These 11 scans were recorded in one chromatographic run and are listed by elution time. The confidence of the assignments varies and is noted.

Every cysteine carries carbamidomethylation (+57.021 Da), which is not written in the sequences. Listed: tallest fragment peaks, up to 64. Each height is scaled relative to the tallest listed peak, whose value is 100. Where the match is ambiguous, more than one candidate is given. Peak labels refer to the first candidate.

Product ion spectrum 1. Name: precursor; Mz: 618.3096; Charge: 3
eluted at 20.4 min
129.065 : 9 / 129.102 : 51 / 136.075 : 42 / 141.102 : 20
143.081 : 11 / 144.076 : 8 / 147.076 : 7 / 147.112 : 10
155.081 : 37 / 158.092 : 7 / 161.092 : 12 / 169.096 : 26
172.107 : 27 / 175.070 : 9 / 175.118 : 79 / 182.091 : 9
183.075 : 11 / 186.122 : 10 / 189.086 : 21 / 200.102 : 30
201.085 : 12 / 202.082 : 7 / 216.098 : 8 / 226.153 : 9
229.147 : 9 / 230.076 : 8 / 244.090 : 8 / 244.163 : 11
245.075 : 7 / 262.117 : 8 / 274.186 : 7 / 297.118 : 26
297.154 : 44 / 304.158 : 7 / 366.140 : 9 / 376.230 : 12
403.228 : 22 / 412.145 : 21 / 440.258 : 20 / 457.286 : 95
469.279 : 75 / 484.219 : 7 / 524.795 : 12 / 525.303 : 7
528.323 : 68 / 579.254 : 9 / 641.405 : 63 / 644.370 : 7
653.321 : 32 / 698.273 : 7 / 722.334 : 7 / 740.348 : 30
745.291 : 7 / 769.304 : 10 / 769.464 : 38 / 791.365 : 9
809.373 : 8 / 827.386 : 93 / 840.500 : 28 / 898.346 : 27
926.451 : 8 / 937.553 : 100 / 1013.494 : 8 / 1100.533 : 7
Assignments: {"175.118": "y1", "457.286": "y4", "229.147": "y4^2+", "528.323": "y5", "641.405": "y6", "769.464": "y7", "840.500": "y8", "937.553": "y9", "469.279": "y9^2+", "200.102": "b2", "158.092": "y1-17", "440.258": "y4-17", "524.795": "y10-18^2+", "182.091": "b2-18", "183.075": "b2-17", "297.118": "b3-17", "412.145": "b4-17", "698.273": "b7-18", "769.304": "b8-18", "898.346": "b9-18", "172.107": "a2", "141.102": "int PA-28", "143.081": "int AA", "155.081": "int PG", "169.096": "int PA", "186.122": "int GK", "201.085": "int AE", "202.082": "int ND-28", "230.076": "int ND", "245.075": "int DE", "297.154": "int PAQ"}
Proposed peptide: QANDESAAEPAQLAPGKR [90%]
Formula: C76H125N25O29
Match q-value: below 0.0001
Measured neutral mass: 1851.907 Da

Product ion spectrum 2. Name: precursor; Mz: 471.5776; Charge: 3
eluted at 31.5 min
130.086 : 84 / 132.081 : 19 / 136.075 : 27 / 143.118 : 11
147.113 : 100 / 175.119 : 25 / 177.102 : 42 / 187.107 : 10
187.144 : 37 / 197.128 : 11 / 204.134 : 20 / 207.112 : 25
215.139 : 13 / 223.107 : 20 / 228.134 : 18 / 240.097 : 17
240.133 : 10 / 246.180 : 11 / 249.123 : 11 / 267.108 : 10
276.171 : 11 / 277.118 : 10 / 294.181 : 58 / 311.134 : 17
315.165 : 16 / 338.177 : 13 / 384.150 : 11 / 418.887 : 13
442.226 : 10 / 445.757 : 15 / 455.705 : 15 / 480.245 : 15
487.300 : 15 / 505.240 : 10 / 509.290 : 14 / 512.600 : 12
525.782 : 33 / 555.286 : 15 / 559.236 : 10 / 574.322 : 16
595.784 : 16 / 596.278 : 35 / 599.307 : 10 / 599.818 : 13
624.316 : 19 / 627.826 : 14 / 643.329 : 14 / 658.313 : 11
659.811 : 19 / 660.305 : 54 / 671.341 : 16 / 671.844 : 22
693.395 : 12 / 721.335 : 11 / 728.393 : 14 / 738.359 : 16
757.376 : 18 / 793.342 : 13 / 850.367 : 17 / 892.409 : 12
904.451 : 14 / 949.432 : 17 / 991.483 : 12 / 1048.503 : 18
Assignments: {"147.113": "y1", "294.181": "y2", "197.128": "y3^2+", "525.782": "y9^2+", "671.341": "y12^2+", "130.086": "y1-17", "276.171": "y2-18", "660.305": "b7-17", "671.844": "y12^2+ isotope"}
Proposed peptide: AGSFGTREDVVFK [98%]
Formula: C63H97N17O20
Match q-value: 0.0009
Measured neutral mass: 1411.711 Da

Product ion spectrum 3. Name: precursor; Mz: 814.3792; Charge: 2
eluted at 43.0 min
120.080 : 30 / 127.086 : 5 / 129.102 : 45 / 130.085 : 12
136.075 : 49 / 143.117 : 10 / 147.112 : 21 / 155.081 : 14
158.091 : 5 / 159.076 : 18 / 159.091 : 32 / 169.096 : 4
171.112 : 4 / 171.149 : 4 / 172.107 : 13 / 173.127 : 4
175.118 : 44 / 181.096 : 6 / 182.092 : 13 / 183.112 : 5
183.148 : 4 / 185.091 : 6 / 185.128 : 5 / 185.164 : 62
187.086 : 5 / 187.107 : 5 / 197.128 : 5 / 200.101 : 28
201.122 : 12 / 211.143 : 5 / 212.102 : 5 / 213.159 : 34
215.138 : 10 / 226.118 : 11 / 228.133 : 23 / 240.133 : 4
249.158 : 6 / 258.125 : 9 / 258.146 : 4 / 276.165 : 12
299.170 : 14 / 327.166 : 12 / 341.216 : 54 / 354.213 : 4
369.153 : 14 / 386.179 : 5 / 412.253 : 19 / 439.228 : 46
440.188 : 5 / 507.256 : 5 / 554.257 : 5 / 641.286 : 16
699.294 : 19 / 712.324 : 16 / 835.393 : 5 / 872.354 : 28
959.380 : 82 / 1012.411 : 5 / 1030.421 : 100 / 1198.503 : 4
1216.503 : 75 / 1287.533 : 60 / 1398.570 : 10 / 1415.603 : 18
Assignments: {"175.118": "y1", "276.165": "y2", "439.228": "y3", "554.257": "y4", "641.286": "y5", "712.324": "y6", "872.354": "y7", "959.380": "y8", "1030.421": "y9", "1216.503": "y10", "1287.533": "y11", "1415.603": "y12", "213.159": "b2", "341.216": "b3", "412.253": "b4", "158.091": "y1-17", "1012.411": "y9-18", "1398.570": "y12-17", "699.294": "y12-18^2+", "185.164": "a2", "159.076": "int AS", "172.107": "int QA-28", "200.101": "int QA", "228.133": "int VQ", "258.125": "int AW", "299.170": "int VQA", "386.179": "int QAW", "136.075": "immonium Y", "159.091": "immonium W"}
Proposed peptide: IVQAWASCASDYTR [99%]
Formula: C70H106N20O23S
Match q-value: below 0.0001
Measured neutral mass: 1626.744 Da

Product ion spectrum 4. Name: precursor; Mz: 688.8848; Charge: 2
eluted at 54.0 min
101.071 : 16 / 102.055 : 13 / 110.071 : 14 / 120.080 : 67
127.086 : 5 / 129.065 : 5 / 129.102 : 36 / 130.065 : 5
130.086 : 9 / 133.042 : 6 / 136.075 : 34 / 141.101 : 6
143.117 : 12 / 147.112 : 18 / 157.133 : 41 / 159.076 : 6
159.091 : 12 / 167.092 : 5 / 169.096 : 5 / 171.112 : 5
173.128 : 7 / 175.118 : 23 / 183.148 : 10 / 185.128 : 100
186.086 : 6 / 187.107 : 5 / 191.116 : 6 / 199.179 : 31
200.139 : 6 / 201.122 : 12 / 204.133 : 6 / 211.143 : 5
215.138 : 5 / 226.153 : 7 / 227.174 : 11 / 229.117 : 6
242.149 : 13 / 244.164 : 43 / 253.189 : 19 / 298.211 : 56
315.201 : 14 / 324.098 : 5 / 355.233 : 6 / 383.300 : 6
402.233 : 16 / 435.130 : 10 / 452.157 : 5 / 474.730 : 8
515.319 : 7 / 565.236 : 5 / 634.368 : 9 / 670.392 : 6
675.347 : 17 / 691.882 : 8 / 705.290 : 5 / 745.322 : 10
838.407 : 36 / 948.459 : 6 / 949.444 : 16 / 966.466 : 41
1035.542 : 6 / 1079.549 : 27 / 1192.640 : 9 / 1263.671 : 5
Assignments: {"147.112": "y1", "244.164": "y2", "315.201": "y3", "402.233": "y4", "515.319": "y5", "675.347": "y6", "838.407": "y7", "966.466": "y8", "1079.549": "y9", "1192.640": "y10", "1263.671": "y11", "185.128": "b2", "298.211": "b3", "129.102": "y1-18", "130.086": "y1-17", "226.153": "y2-18", "948.459": "y8-18", "949.444": "y8-17", "474.730": "y8-18^2+", "157.133": "a2", "141.101": "int AP-28", "159.076": "int SA", "169.096": "int AP", "173.128": "int LS-28", "199.179": "int LI-28", "201.122": "int LS", "227.174": "int LI", "242.149": "int IQ", "324.098": "int YC", "355.233": "int LIQ", "452.157": "int QYC", "101.071": "immonium Q", "133.042": "immonium C(cam)", "136.075": "immonium Y"}
Proposed peptide: IALIQYCLSAPK [99%]
Formula: C63H105N15O17S
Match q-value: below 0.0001
Measured neutral mass: 1375.755 Da

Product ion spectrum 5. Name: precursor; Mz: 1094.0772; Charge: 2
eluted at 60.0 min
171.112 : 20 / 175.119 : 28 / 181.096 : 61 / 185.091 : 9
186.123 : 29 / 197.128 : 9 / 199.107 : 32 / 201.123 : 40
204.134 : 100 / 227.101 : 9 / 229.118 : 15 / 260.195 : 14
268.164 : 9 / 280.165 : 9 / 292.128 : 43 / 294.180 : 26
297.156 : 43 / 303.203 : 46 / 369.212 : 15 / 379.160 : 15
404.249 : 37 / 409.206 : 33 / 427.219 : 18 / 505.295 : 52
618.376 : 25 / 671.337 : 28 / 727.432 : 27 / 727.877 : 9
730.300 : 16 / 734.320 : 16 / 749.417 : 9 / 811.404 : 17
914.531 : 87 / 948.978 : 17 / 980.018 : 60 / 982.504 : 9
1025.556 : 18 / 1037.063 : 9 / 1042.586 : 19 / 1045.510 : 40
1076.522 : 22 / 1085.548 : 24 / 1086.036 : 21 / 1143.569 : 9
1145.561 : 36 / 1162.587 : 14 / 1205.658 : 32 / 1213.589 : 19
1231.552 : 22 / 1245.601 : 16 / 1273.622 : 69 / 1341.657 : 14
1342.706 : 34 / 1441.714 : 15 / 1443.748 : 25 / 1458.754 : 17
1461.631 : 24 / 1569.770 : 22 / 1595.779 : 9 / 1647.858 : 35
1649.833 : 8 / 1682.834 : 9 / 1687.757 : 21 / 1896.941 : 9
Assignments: {"204.134": "y2", "303.203": "y3", "404.249": "y4", "505.295": "y5", "618.376": "y6", "914.531": "y9", "1042.586": "y10", "1205.658": "y11", "1342.706": "y12", "1443.748": "y13", "1647.858": "y15", "980.018": "y18^2+", "229.118": "b2", "427.219": "b4", "982.504": "b9", "1145.561": "b10", "1273.622": "b11", "1441.714": "b13", "1569.770": "b14", "1682.834": "b15", "186.123": "y2-18", "1025.556": "y10-17", "409.206": "b4-18", "201.123": "a2", "1085.548": "p-17^2+", "171.112": "int LG", "181.096": "int PT-18", "199.107": "int PT", "292.128": "int YQ", "297.156": "int QPA", "369.212": "int PTLG"}
Proposed peptide: DLPTLGFTHYQPAQLTTVGK [99%]
Formula: C100H155N25O30
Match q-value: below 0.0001
Measured neutral mass: 2186.140 Da

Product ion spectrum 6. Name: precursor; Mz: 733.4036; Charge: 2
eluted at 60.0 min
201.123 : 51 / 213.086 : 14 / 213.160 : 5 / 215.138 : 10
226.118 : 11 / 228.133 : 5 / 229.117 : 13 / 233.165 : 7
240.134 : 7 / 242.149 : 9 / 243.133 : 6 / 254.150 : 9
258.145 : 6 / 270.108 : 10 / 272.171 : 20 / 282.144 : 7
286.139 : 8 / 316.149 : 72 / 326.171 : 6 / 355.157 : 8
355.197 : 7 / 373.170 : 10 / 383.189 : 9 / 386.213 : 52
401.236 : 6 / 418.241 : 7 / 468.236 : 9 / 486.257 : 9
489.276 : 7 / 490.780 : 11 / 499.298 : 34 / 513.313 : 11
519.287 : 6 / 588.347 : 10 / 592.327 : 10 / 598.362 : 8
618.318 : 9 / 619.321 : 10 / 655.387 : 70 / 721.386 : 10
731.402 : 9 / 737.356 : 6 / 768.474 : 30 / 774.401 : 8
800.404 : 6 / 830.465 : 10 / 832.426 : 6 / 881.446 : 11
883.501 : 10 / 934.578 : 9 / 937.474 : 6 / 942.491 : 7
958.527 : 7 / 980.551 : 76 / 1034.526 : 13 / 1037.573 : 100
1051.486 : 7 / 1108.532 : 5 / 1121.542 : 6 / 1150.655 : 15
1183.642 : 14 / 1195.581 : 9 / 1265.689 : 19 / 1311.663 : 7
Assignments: {"386.213": "y3", "499.298": "y4", "598.362": "y5", "655.387": "y6", "768.474": "y7", "883.501": "y8", "980.551": "y9", "490.780": "y9^2+", "1037.573": "y10", "519.287": "y10^2+", "1150.655": "y11", "1265.689": "y12", "201.123": "b2", "316.149": "b3", "486.257": "b5", "213.086": "int PD", "213.160": "int VL", "229.117": "int LD", "270.108": "int GPD", "286.139": "int DLG", "326.171": "int PDI", "383.189": "int DLGP"}
Proposed peptide: SLDLGPDIGVLPNR [99%]
Formula: C64H108N18O21
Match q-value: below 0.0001
Measured neutral mass: 1464.793 Da

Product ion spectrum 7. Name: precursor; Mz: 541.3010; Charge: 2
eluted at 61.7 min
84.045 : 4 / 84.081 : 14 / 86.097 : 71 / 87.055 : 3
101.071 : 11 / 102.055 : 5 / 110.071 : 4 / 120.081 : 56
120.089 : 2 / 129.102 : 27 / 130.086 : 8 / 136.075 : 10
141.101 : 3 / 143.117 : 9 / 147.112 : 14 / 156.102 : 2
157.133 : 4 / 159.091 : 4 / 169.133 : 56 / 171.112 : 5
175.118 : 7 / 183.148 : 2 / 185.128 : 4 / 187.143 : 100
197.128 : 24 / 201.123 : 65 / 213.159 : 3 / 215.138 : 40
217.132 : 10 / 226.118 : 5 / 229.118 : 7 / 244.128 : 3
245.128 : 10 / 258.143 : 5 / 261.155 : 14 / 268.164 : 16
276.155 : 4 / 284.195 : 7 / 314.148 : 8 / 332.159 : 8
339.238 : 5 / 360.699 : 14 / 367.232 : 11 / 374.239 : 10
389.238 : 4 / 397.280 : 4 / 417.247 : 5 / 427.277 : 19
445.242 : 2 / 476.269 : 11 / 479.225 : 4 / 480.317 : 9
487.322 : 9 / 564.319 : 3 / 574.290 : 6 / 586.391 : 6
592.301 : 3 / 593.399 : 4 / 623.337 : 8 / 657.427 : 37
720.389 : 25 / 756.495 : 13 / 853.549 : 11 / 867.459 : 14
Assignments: {"147.112": "y1", "276.155": "y2", "389.238": "y3", "476.269": "y4", "623.337": "y5", "720.389": "y6", "360.699": "y6^2+", "867.459": "y7", "215.138": "b2", "129.102": "y1-18", "130.086": "y1-17", "258.143": "y2-18", "197.128": "b2-18", "187.143": "a2", "201.123": "int SI", "217.132": "int FP-28", "245.128": "int FP", "314.148": "int PFS-18", "332.159": "int PFS", "445.242": "int PFSI", "479.225": "int FPFS", "84.045": "immonium E-18", "84.081": "immonium K-17", "86.097": "immonium L/I", "102.055": "immonium E", "120.081": "immonium F"}
Proposed peptide: TLFPFSIEK [99%]
Formula: C53H80N10O14
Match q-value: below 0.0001
Measured neutral mass: 1080.587 Da
Probably mixed in: DIPVAVLLNK (2+), giving b2 229.118, y2 261.155, y3 374.239, y4 487.322, y5 586.391, y6 657.427, y7 756.495, y8 853.549

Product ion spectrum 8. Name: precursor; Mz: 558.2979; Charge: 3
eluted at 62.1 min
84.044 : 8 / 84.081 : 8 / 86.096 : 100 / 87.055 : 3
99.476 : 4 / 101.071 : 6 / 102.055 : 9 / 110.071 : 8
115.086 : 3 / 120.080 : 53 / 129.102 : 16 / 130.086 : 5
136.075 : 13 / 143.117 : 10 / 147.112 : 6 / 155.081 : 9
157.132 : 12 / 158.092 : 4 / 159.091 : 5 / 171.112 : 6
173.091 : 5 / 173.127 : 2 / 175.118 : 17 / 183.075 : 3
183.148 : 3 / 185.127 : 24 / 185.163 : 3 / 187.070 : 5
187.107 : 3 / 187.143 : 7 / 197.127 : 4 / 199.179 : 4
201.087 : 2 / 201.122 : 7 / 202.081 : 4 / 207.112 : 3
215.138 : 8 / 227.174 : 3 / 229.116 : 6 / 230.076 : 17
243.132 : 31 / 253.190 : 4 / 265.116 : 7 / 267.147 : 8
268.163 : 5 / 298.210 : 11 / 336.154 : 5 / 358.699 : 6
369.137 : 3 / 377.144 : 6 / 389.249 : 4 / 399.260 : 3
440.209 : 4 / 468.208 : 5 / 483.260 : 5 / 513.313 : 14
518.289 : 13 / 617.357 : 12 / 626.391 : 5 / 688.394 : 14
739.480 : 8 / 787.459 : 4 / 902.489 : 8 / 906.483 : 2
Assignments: {"175.118": "y1", "389.249": "y3", "518.289": "y4", "617.357": "y5", "688.394": "y6", "787.459": "y7", "902.489": "y8", "201.087": "b2", "158.092": "y1-17", "183.075": "b2-18", "369.137": "b4-18", "468.208": "b5-18", "102.055": "a1", "173.091": "a2", "84.044": "immonium E-18", "86.096": "immonium L/I"}
Proposed peptide: EAEGVATIDVAVETLR [99%]
Formula: C71H121N19O27
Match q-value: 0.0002
Measured neutral mass: 1671.872 Da

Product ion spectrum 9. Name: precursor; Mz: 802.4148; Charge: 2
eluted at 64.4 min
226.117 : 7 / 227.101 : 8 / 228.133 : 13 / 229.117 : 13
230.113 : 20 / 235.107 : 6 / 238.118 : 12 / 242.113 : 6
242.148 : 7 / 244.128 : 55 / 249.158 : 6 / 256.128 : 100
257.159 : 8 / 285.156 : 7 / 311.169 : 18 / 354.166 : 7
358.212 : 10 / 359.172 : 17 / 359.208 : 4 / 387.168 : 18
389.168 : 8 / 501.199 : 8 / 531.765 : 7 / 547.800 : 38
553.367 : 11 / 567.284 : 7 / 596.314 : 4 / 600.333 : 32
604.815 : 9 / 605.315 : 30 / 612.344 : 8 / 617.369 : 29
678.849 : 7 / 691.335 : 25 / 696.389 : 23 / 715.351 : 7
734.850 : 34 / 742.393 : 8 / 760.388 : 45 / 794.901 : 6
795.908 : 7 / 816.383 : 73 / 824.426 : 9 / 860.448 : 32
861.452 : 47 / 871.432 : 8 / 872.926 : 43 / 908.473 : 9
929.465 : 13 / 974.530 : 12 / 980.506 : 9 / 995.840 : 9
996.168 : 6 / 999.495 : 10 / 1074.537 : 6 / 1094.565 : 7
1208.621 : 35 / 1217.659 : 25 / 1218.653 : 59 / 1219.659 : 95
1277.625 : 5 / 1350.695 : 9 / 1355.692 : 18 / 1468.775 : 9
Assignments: {"600.333": "y5", "860.448": "y7", "1217.659": "y10", "256.128": "b3", "387.168": "b4", "238.118": "b3-18", "228.133": "a3", "359.172": "a4"}
Proposed peptide: SPAMPFLPYPENLK [90%]
Formula: C76H114N16O20S
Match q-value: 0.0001
Measured neutral mass: 1602.815 Da

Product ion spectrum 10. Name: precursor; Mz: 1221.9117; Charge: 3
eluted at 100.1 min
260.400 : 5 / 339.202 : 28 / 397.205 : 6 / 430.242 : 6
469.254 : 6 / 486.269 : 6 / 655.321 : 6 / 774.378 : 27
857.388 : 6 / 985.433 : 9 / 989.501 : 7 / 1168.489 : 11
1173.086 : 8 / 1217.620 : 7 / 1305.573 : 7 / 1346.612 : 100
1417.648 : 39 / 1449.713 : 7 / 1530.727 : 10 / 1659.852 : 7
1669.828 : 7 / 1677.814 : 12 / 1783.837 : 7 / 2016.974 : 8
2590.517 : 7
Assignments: {"469.254": "y3", "655.321": "y5", "857.388": "y7", "985.433": "y9", "1346.612": "y12", "1417.648": "y13", "1530.727": "y14", "1677.814": "y15", "339.202": "int PLQ", "486.269": "int CIIV"}
Proposed peptide: GAM[Oxidation]DNCIIVAATASDAAPLQFLAPYTGAAMGEFFR [60%]
Measured neutral mass: 3662.713 Da

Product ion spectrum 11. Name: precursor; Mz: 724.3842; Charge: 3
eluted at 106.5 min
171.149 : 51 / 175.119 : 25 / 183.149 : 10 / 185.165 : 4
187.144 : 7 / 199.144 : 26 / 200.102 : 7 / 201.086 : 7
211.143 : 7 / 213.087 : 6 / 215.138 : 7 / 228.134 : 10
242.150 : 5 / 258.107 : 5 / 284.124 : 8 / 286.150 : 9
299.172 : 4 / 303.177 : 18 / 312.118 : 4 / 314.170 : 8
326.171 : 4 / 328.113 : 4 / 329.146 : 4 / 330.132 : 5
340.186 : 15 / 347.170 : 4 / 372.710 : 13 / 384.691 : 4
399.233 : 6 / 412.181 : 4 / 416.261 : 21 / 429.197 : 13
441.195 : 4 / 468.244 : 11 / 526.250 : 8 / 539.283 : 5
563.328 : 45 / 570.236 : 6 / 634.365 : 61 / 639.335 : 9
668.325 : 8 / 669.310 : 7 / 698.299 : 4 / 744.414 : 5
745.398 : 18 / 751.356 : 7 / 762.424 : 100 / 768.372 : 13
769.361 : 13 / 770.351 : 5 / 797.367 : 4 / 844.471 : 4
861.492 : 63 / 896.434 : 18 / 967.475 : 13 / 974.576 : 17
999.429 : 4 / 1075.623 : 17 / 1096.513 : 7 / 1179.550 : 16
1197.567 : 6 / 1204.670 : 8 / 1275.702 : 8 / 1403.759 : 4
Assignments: {"175.119": "y1", "303.177": "y2", "416.261": "y3", "563.328": "y4", "634.365": "y5", "762.424": "y6", "861.492": "y7", "974.576": "y8", "1075.623": "y9", "1204.670": "y10", "1275.702": "y11", "1403.759": "y12", "199.144": "b2", "314.170": "b3", "429.197": "b4", "526.250": "b5", "639.335": "b6", "768.372": "b7", "896.434": "b8", "967.475": "b9", "1096.513": "b10", "1197.567": "b11", "286.150": "y2-17", "399.233": "y3-17", "745.398": "y6-17", "844.471": "y7-17", "1179.550": "b11-18", "171.149": "a2", "183.149": "int PL-28", "187.144": "int TL-28", "200.102": "int QA", "201.086": "int AE", "211.143": "int PL", "213.087": "int DP", "215.138": "int TL", "228.134": "int VQ", "242.150": "int LQ", "258.107": "int EQ", "299.172": "int VQA", "326.171": "int DPL", "328.113": "int DDP", "329.146": "int EQA", "330.132": "int VDD", "340.186": "int PLE", "347.170": "int QAF", "441.195": "int DDPL", "468.244": "int PLEQ", "539.283": "int PLEQA", "668.325": "int PLEQAE"}
Proposed peptide: VVDDPLEQAETLVQAFLQR [99%]
Formula: C96H155N25O32
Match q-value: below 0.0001
Measured neutral mass: 2170.131 Da

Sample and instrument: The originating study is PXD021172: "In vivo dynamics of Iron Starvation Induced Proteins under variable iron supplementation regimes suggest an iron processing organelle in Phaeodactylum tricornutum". The sample was obtained from Phaeodactylum tricornutum. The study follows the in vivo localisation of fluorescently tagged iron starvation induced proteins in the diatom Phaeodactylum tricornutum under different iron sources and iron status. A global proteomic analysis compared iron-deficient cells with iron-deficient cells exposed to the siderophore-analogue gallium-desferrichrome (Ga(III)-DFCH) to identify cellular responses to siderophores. Sample details: material: cells. Proteins were cut into peptides with trypsin. Mass spectrometer: Q Exactive Plus.